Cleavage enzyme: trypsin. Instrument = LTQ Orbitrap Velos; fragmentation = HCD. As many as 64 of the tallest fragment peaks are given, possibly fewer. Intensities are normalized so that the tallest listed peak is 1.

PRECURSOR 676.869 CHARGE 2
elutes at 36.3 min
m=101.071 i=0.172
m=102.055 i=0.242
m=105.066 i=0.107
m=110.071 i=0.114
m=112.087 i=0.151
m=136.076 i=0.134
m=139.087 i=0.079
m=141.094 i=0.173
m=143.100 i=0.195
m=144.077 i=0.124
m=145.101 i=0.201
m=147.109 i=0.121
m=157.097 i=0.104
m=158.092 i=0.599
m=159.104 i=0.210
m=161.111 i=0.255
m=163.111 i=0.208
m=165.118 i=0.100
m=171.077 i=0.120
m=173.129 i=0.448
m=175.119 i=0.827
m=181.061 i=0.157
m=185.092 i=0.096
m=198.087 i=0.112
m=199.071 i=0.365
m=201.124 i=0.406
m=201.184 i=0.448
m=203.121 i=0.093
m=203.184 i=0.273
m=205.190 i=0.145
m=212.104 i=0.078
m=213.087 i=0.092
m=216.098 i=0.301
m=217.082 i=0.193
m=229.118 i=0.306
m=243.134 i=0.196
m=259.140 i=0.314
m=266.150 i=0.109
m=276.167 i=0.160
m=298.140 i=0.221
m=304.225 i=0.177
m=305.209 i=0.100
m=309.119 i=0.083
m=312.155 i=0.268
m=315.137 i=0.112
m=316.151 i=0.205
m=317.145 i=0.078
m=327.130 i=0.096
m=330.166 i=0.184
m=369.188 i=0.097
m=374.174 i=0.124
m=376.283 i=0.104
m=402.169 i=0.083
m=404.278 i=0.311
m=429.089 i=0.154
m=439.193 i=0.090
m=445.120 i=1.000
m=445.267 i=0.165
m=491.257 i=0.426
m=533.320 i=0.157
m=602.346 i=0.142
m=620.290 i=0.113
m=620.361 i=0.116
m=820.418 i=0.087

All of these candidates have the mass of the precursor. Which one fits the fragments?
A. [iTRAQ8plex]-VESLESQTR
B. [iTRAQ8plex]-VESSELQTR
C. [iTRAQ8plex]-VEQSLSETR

Best fit: A
Ion matches (b and y): 8 for A, 6 for B and 5 for C.

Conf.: 99%
Peaks accounted for: y1 175.119, y2 276.167, y4 491.257, y5 620.290, y7 820.418, b1 404.278, b2 533.320, b3 620.361, y1-NH3 158.092, y2-NH3 259.140, b3-H2O 602.346, a1 376.283, internal ESL-H2O 312.155, internal SQT 317.145, internal ESL 330.166, imm(Q) 101.071, imm(E) 102.055, imm(R-NH3) 112.087, tag ion 305.209